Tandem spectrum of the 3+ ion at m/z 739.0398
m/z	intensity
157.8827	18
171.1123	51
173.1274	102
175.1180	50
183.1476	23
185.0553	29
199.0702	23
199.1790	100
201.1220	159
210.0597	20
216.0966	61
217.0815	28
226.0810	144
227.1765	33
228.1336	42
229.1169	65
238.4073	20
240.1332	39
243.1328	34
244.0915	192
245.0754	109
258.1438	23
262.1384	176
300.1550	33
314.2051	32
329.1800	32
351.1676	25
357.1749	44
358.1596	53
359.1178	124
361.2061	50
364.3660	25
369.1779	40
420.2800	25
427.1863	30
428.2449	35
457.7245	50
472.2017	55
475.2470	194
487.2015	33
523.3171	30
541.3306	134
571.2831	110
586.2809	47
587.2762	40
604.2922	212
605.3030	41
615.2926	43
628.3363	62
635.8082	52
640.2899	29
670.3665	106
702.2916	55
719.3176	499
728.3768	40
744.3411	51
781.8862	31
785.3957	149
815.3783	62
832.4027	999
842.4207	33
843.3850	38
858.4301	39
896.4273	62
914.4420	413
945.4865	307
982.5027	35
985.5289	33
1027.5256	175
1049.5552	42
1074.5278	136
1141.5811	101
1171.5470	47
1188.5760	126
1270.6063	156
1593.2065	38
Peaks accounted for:
m/z 262.1384: y2
m/z 361.2061: y3
m/z 475.2470: y4
m/z 604.2922: y5
m/z 719.3176: y6
m/z 832.4027: y7
m/z 945.4865: y8
m/z 1074.5278: y9
m/z 1188.5760: y10
m/z 171.1123: b2
m/z 300.1550: b3
m/z 428.2449: b4
m/z 541.3306: b5
m/z 670.3665: b6
m/z 785.3957: b7
m/z 914.4420: b8
m/z 457.7245: b8²⁺
m/z 1027.5256: b9
m/z 1141.5811: b10
m/z 571.2831: b10²⁺
m/z 1270.6063: b11
m/z 635.8082: b11²⁺
m/z 586.2809: y5-H2O
m/z 702.2916: y6-NH3
m/z 815.3783: y7-NH3
m/z 1171.5470: y10-NH3
m/z 523.3171: b5-H2O
m/z 896.4273: b8-H2O
m/z 199.1790: IL-CO internal
m/z 201.1220: LD-CO internal
m/z 216.0966: NE-CO internal
m/z 217.0815: ED-CO internal
m/z 226.0810: NE-H2O internal
m/z 227.1765: IL internal
m/z 228.1336: IN internal
m/z 229.1169: LD internal
m/z 240.1332: EK-H2O internal
m/z 243.1328: IE internal
m/z 244.0915: NE internal
m/z 245.0754: ED internal
m/z 258.1438: EK internal
m/z 329.1800: AEK internal
m/z 357.1749: EIN internal
m/z 358.1596: IED internal
m/z 359.1178: DEN internal
m/z 472.2017: DEIN internal
m/z 487.2015: IEDE internal
Call: VAEKIEDEINEILDENVDK (prob. 99%)
PTMs: none
Chemical formula: C94H155N23O38
Matched intensity: 85%
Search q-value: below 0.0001

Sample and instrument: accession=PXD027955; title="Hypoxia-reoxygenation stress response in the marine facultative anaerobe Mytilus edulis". The sample derives from Mytilus edulis. Sample conditions: material: digestive gland mitochondria; extract: phosphoprotein enrichment; treatment: normoxic control. The peptides come from proteins digested with trypsin. Instrument used: Q Exactive.